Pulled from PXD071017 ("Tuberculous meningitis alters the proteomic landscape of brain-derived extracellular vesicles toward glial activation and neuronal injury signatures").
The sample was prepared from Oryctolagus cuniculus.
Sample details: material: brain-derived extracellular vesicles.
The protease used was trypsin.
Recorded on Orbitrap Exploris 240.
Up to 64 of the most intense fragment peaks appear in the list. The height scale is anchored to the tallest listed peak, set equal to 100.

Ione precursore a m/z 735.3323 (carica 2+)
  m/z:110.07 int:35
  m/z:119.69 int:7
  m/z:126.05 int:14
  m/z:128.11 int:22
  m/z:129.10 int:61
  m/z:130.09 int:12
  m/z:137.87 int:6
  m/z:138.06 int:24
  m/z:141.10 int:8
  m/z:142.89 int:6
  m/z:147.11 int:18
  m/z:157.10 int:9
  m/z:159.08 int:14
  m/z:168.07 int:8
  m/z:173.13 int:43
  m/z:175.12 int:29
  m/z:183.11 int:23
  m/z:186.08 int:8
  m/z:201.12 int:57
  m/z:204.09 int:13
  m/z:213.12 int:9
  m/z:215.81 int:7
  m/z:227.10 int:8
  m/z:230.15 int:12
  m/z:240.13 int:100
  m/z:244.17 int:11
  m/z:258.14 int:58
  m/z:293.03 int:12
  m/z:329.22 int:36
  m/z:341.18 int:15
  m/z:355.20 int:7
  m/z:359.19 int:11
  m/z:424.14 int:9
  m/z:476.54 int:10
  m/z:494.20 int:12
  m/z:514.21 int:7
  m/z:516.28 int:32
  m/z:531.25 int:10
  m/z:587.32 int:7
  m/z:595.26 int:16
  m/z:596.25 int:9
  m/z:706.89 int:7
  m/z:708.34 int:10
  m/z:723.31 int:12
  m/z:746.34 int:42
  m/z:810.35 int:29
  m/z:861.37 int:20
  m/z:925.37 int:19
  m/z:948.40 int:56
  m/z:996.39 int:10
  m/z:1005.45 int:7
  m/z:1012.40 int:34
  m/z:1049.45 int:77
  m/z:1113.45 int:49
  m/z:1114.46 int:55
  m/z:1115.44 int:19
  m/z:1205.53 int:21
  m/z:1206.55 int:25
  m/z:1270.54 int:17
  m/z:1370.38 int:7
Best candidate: VTGVTSDSQTGM(ox)DR (99%)
Modified residues: oxidation on M12 | Molecular formula: C56H96N18O26S | Monoisotopic mass: 1468.6464 Da | Backbone bonds with an ion: 10 of 13 | Precursor neutral mass: 1468.650 Da
Fragment assignments: 240.13 = b(3)-H2O; 1049.45 = y(10)-CH4SO; 258.14 = b(3); 201.12 = b(2); 948.40 = y(9)-CH4SO; 1114.46 = y(10) isotope; 1113.45 = y(10); 173.13 = a(2); 746.34 = y(7)-CH4SO; 1012.40 = y(9); 175.12 = y(1); 810.35 = y(7); 183.11 = b(2)-H2O; 1205.53 = y(12)-CH4SO; 861.37 = y(8)-CH4SO; 925.37 = y(8); 595.26 = y(5); 494.20 = y(4); 723.31 = y(6); 230.15 = a(3); 359.19 = internal TGVT; 531.25 = y(5)-CH4SO